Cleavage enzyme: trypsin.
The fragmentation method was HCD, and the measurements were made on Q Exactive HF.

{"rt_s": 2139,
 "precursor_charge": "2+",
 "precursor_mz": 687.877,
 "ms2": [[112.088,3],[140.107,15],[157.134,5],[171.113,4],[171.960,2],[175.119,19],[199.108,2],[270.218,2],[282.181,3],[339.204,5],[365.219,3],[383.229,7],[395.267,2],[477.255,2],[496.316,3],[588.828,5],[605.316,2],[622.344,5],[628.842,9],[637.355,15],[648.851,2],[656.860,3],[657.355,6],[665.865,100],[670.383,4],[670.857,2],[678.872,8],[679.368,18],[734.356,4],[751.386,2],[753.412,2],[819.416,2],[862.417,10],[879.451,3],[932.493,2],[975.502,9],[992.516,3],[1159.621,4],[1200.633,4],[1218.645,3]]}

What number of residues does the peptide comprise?
It contains 10 residues.

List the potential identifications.
TPK(+56.03)IQEQYRR
Estimated confidence: very likely, 90%
Alternatives: none

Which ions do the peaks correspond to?
175.119: y1+
679.368: precursor-NH3++
637.355: y9++
862.417: y6-NH3+
628.842: y9-NH3++
975.502: y7-NH3+
678.872: precursor-H2O++
383.229: b3+
622.344: y4+
588.828: y8++
1200.633: b9+
734.356: y5-NH3+
1159.621: y8-NH3+
171.113: a2+
282.181: int. PK(+56.03)
365.219: b3-H2O+
496.316: b4+
879.451: y6+
112.088: imm(R-NH3)
751.386: y5+
199.108: b2+
605.316: y4-NH3+
477.255: y3-NH3+
753.412: b6+
395.267: int. PK(+56.03)I

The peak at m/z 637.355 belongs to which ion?
The peak at m/z 637.355 is y9++: the last 9 residues (PKIQEQYRR), charge 2+.

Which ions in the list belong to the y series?
y1, y4, y5, y6, y8 and y9.